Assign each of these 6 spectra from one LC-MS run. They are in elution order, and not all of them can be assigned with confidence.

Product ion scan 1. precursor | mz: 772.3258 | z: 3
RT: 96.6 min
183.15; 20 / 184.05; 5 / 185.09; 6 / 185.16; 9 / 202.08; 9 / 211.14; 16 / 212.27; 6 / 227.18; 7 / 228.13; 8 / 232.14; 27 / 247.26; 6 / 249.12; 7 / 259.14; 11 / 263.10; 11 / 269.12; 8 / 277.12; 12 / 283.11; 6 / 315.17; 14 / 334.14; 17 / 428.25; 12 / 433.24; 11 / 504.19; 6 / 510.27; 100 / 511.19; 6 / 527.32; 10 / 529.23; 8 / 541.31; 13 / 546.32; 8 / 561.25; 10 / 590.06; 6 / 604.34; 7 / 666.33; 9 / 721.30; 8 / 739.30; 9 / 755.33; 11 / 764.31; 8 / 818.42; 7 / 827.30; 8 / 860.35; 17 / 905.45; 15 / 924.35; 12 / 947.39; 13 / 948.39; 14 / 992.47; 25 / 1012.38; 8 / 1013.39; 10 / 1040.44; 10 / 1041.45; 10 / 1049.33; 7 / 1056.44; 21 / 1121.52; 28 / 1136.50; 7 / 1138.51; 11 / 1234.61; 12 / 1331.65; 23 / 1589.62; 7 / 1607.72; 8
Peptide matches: none found
Precursor neutral mass: 2313.956 Da
Seems to contain ions of: VLPIESSNYPTPAR (2+, m/z 772.41): 541.31 y5, 818.42 y7, 905.45 y8, 992.47 y9, 1121.52 y10, 1234.61 y11, 1331.65 y12

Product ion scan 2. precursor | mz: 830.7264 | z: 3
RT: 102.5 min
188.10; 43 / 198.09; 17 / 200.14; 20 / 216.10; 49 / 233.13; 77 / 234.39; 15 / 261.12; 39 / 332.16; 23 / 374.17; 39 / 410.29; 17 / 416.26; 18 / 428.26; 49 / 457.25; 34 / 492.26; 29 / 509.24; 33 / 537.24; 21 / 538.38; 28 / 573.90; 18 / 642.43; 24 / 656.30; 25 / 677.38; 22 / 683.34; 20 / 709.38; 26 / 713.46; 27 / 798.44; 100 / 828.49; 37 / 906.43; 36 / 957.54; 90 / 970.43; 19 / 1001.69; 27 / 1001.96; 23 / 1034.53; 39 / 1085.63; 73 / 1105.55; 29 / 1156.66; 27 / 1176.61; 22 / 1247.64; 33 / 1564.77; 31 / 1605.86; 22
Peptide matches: no peptide assigned
Precursor neutral mass: 2489.157 Da

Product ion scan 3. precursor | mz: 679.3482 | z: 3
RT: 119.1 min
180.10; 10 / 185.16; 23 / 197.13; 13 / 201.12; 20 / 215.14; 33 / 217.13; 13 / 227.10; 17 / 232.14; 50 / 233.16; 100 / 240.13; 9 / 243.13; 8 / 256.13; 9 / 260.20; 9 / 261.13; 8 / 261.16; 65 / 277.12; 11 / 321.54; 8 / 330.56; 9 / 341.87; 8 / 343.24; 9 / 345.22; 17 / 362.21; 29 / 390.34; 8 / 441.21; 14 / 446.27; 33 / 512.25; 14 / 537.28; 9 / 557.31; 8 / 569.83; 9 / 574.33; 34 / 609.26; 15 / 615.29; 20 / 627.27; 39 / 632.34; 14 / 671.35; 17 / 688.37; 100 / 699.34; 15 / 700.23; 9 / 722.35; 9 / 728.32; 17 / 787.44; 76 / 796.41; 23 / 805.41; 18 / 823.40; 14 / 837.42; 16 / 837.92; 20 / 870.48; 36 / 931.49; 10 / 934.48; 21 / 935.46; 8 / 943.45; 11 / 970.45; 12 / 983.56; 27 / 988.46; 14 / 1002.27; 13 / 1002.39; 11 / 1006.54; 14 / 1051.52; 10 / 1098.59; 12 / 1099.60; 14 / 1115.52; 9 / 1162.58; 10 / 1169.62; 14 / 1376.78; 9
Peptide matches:
1. FLTPGTGQADLM(+15.99)VNQTIGR via the M+1 peak [strong, 90%]
Modifications: oxidation on M12; Share of listed intensity explained: 63%; Precursor neutral mass: 2035.023 Da (M+1 peak)
Explained peaks: 232.14 y2 +GR, 345.22 y3 +I, 446.27 y4 +T, 574.33 y5 +Q, 688.37 y6 +N, 787.44 y7 +V, 934.48 y8 +M(+15.99), 837.42 y16++, 261.16 b2 +FL, 362.21 b3 +T, 557.31 y5-NH3, 671.35 y6-NH3, 870.48 y8-CH4SO, 983.56 y9-CH4SO, 1098.59 y10-CH4SO, 1169.62 y11-CH4SO, 805.41 y16-CH4SO++, 970.45 b10-H2O, 233.16 a2, 197.13 int LT-H2O, 215.14 int LT, 256.13 int TPG, 261.13 int LM(+15.99), 441.21 int PGTGQ, 512.25 int PGTGQA, 837.92 y16++ M+1, 1099.60 y10-CH4SO M+1

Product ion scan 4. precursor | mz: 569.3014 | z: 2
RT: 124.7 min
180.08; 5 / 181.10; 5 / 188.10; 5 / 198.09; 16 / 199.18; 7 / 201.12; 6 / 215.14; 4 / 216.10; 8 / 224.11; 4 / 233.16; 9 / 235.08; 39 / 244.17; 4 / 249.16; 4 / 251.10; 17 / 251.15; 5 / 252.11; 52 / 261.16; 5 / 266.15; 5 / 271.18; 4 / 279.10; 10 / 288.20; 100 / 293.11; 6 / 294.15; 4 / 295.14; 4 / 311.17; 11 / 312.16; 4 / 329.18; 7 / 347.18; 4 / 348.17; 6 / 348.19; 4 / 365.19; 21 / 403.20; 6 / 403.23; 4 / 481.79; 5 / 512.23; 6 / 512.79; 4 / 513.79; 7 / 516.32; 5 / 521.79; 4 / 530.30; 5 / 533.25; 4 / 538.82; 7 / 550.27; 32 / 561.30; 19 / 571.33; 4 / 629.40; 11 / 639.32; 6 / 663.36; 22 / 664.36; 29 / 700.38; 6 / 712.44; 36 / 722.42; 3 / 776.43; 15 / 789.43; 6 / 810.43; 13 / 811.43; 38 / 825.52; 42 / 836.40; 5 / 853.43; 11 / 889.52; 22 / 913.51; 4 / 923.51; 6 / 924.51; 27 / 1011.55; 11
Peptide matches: not identified
Precursor neutral mass: 1136.588 Da
Seems to contain ions of: QSLFIFNNR (2+, m/z 569.80): 216.10 b2, 329.18 b3, 403.20 y3, 550.27 y4, 663.36 y5, 810.43 y6, 923.51 y7

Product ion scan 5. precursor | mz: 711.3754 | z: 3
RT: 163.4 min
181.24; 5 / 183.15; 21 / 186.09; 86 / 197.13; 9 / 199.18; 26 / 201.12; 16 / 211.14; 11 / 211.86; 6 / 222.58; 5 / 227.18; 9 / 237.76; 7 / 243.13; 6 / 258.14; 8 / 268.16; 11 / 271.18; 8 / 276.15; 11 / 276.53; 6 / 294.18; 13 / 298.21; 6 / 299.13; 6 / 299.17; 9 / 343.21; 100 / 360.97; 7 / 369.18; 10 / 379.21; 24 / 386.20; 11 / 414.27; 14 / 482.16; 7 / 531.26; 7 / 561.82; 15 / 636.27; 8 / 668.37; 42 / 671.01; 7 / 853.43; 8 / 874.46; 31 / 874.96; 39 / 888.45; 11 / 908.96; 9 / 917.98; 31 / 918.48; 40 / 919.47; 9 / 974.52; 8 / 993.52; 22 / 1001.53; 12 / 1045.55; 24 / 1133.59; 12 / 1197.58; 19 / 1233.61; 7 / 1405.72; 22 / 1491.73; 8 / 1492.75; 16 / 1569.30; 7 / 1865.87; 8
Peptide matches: unidentified
Precursor neutral mass: 2131.104 Da

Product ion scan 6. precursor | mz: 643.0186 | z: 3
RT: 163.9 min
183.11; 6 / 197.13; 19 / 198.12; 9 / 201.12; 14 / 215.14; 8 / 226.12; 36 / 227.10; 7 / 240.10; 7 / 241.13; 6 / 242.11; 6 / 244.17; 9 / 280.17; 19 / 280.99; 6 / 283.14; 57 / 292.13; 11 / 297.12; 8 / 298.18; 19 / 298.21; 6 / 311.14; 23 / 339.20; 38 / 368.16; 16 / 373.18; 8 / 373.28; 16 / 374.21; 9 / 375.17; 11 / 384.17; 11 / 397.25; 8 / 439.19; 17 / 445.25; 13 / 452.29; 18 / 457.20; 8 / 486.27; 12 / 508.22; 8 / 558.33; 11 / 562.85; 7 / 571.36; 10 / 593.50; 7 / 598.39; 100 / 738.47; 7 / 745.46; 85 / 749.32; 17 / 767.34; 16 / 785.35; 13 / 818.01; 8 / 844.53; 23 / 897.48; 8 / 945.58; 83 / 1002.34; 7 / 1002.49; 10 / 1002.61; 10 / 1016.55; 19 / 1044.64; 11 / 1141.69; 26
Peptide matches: no confident match
Precursor neutral mass: 1926.034 Da

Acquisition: The sample originates from Chlorobaculum tepidum TLS. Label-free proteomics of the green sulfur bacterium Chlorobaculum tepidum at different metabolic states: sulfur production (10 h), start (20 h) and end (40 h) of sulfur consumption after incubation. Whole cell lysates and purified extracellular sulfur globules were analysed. Experimental condition: material: whole cell lysate; time: 40 hours post incubation. Cleaved with trypsin. The peptide ions were fragmented by HCD.